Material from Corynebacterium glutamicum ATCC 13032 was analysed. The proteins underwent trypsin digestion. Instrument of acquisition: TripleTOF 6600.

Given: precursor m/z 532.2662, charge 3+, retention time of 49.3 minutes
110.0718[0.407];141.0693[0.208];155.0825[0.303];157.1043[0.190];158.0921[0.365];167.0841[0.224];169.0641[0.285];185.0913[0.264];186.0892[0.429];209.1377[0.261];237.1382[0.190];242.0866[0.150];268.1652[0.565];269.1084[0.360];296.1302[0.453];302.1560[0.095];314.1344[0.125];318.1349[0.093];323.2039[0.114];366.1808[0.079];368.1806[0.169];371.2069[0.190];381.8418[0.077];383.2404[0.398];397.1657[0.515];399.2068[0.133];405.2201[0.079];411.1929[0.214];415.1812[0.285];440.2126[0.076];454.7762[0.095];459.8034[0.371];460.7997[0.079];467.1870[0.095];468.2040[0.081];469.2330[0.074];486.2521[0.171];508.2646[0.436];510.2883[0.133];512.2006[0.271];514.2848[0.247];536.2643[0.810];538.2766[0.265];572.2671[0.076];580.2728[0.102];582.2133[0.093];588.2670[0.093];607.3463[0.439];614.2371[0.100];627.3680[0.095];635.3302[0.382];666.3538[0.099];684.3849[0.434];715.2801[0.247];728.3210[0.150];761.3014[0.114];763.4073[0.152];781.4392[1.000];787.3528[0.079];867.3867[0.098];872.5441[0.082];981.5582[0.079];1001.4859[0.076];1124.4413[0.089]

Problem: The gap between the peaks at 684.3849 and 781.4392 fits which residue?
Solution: The gap is 97.0543, which matches proline (P), residue mass 97.0528.

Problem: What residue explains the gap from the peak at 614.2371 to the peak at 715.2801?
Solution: The gap comes to 101.0430. The residue that fits is threonine (T), residue mass 101.0477.

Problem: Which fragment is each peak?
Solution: 110.0718 (imm. H), 158.0921 (a(2)), 169.0641 (b(2)-NH3), 186.0892 (b(2)), 268.1652 (internal-PGL), 302.1560 (internal-GLM), 314.1344 (internal-PSE), 383.2404 (y(3)), 399.2068 (internal-PGLM), 415.1812 (internal-PSET), 467.1870 (b(5)-H2O), 514.2848 (y(4)), 536.2643 (internal-PGLMH), 614.2371 (b(6)), 627.3680 (y(5)), 635.3302 (internal-PGLMHV), 684.3849 (y(6)), 715.2801 (b(7)), 781.4392 (y(7)), 981.5582 (y(9))

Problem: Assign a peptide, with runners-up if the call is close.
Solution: NADPSETVPGLMHVK
Conf.: 0.99